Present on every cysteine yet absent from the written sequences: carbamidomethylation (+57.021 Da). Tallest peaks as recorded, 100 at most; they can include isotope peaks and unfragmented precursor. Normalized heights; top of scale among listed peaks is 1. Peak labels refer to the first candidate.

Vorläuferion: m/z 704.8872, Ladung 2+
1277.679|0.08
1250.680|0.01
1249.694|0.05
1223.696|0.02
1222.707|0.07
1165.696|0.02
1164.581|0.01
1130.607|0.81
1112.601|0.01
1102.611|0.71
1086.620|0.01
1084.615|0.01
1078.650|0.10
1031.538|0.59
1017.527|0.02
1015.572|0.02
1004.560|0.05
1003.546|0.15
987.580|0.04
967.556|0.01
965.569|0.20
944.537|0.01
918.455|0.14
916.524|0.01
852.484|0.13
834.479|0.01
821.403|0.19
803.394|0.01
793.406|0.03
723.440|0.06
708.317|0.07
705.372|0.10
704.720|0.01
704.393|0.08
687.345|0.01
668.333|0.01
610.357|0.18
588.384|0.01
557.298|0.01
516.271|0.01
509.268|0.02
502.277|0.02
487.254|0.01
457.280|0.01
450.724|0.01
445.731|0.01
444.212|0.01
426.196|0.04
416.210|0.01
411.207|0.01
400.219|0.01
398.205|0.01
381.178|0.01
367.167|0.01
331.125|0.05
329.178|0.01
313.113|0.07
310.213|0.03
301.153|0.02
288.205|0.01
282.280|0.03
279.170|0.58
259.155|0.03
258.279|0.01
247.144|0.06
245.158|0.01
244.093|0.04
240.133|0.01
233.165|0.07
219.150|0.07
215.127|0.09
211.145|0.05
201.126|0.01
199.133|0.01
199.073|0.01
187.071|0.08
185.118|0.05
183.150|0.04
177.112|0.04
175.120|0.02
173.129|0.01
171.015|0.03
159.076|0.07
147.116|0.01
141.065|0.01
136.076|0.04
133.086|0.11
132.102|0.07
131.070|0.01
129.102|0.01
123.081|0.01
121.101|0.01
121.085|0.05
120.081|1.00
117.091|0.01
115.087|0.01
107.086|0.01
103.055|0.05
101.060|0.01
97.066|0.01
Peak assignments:
175.120 y1 +R
852.484 y7
965.569 y8 +L
1222.707 y10 +KQ[+0.9840]
187.071 b2 +DA
444.212 b4 +KQ[+0.9840]
557.298 b5 +L
400.219 y3-NH3
834.479 y7-H2O
426.196 b4-H2O
159.076 a2
Putative peptide: DAKQ[+0.9840]LHAARLER, 50%; else something unlisted, 50%
Precursor neutral mass: 1407.760 Da

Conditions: Species: Sordaria macrospora. Sample conditions: material: mycelium; medium: biomalt maize medium (BMM), liquid; time: 3 days growth; extract: anti-TagRFP-T pulldown, in-gel tryptic digest. Proteolytic enzyme: trypsin. The measurements were made on Q Exactive HF. Multiply charged fragments may be listed at their singly charged m/z, since the data were charge-deconvoluted.